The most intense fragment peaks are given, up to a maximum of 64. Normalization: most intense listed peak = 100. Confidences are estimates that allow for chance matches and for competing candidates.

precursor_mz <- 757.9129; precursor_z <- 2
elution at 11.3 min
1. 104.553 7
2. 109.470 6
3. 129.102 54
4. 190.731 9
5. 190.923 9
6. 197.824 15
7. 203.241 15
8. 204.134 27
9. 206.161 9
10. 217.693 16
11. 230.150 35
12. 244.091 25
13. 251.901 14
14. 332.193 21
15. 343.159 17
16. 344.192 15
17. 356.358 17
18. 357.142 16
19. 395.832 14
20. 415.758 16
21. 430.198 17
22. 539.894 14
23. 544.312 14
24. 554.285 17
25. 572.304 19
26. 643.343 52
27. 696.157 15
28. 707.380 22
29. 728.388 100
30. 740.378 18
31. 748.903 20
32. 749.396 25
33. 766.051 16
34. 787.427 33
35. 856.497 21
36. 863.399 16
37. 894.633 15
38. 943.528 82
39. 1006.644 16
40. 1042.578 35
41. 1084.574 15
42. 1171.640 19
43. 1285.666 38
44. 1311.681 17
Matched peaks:
y2 +GK: 204.134
y3 +Q: 332.193
y7: 728.388
y8 +K: 856.497
y9 +S: 943.528
y10 +V: 1042.578
y11 +E: 1171.640
y12 +N: 1285.666
y12++: 643.343
y13++ +K: 707.380
b2 +TK: 230.150
b3 +N: 344.192
b5 +EV: 572.304
b7 +SK: 787.427
b10 +PAE: 1084.574
b12 +VQ: 1311.681
y1-H2O: 129.102
b5-H2O: 554.285
a5: 544.312
p-H2O++: 748.903
p-NH3++: 749.396
int. NE: 244.091
int. NEV: 343.159
ID: TKNEVSKPAEVQGK (prob. 0.99)
Modified residues: none; Formula: C64H111N19O23; Backbone bonds with an ion: 10 of 13

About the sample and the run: Conditions of this sample: run type: standard. Fragmentation method: HCD. Material: synthetic peptides.